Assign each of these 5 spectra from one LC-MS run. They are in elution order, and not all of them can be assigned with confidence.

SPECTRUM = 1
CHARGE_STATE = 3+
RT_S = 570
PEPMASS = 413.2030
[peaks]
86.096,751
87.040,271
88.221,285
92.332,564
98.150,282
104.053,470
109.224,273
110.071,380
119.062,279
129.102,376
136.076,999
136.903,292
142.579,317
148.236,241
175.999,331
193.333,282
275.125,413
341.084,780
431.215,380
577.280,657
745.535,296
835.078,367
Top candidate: HHGVMVGMNQK
P(correct): 0.85
Precursor error: +1.3 ppm
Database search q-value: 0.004
Observed mass: 1236.587 Da
Residues the ladder does not order: G3-V4, M5-V6, G7-K11
Labelled peaks:
577.280,y5
104.053,imm. M
275.125,b2
110.071,imm. H
431.215,b4
129.102,y1-18

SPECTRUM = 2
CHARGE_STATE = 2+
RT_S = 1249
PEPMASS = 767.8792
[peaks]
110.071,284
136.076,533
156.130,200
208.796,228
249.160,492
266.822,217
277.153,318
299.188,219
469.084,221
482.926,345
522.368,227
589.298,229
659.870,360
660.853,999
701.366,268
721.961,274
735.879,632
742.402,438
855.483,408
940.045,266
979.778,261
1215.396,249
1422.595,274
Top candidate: YINSISDMGLFFK
P(correct): 0.55
Observed mass: 1533.744 Da
Labelled peaks:
136.076,imm. Y
249.160,a2
742.402,y6
277.153,b2

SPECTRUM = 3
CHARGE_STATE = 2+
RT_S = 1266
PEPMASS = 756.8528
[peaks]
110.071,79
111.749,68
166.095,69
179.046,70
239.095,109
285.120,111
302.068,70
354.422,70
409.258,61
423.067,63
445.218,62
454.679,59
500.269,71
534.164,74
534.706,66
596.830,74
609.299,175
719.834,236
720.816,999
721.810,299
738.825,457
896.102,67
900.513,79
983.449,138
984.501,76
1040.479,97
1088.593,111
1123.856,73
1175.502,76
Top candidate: HMM[Oxidation]LLADVM[Oxidation]TYR
P(correct): 0.15
Close rivals: HM[Oxidation]M[Oxidation]LLADVMTYR (confidence 0.15); HM[Oxidation]MLLADVM[Oxidation]TYR (confidence 0.05)
Observed mass: 1511.691 Da
Labelled peaks for the first candidate:
110.071,imm. H
1175.502,b10
984.501,y8

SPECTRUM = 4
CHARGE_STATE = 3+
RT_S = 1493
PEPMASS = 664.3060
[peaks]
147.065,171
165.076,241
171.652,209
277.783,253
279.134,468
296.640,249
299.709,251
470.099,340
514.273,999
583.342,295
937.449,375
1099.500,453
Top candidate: FPFEAYHYYC[Carbamidomethyl]VPGNAR
P(correct): 0.60
Observed mass: 1989.896 Da
Labelled peaks:
514.273,y5
1099.500,y9

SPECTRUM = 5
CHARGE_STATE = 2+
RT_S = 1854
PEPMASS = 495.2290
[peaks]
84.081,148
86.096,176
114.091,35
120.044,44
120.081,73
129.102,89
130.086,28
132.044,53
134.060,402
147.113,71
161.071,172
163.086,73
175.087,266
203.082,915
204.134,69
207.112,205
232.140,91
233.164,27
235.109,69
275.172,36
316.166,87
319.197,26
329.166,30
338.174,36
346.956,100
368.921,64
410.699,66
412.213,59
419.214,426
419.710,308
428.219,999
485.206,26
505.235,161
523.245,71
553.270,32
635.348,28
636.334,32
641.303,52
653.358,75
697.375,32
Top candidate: unassigned
Observed mass: 988.443 Da

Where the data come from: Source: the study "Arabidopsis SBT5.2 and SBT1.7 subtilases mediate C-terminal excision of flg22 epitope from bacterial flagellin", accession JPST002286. Sample conditions: organism: Arabidopsis thaliana; strain: Columbia; material: native 2D gel piece of submerged culture medium; genotype: wild type; medium: B5 liquid medium with 1% sucrose; extract: in-gel Lys-C/trypsin digest; in-gel activity: negative control spot. The proteins were cleaved with trypsin. Instrument and fragmentation method: Q Exactive, HCD.